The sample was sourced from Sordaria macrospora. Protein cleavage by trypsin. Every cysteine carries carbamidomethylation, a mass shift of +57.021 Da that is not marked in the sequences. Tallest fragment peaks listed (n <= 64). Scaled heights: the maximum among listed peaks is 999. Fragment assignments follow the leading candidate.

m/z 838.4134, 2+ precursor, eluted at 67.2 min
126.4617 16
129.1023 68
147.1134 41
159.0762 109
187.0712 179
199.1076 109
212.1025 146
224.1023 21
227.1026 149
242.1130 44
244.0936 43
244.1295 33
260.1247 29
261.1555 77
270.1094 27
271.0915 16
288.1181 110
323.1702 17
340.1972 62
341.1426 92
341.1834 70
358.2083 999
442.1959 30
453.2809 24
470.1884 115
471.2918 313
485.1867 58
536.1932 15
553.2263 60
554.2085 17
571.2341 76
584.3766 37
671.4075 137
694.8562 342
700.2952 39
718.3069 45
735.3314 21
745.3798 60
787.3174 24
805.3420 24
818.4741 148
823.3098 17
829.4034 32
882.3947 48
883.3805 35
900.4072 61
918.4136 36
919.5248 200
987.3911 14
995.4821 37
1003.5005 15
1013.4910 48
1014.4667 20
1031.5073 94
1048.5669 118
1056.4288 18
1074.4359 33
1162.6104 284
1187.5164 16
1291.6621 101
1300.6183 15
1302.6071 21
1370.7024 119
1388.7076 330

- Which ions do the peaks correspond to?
  y3 at 358.2083 | y12^2 at 694.8562 | y12 at 1388.7076 | y4 at 471.2918 | y10 at 1162.6104 | y8 at 919.5248 | b2 at 187.0712 | int(PE) at 227.1026 | y7 at 818.4741 | int(PN) at 212.1025 | y6 at 671.4075 | y12-H2O at 1370.7024 | y9 at 1048.5669 | int(PENE) at 470.1884 | b3 at 288.1181 | a2 at 159.0762 | int(TP) at 199.1076 | y11 at 1291.6621 | int(PEN) at 341.1426 | y2 at 261.1555 | int(PENET) at 571.2341 | y3-NH3 at 341.1834 | y1-H2O at 129.1023 | y3-H2O at 340.1972 | y13^2 at 745.3798 | int(PENETF) at 718.3069 | int(EN) at 244.0936 | y1 at 147.1134 | y5 at 584.3766 | y2-NH3 at 244.1295 | b10-H2O at 1074.4359 | precursor-H2O^2 at 829.4034 | int(TPEN) at 442.1959 | a3 at 260.1247 | b3-H2O at 270.1094 | y4-H2O at 453.2809 | b3-NH3 at 271.0915 | b11-H2O at 1187.5164

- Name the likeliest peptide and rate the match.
  N[Deamidated]ATPENETFSILPNK
Confidence: 98%
Other contenders: none in contention

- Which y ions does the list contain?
  y1, y2, y3, y4, y5, y6, y7, y8, y9, y10, y11, y12 and y13.

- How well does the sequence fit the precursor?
  By calculation the m/z is 838.4123, which means an error of +1.3 ppm.

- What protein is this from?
  aldehyde dehydrogenase (NAD(+)) (SMACR_03754, A0A8S8ZIJ7), residues 332 to 346.

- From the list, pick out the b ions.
  b2 and b3.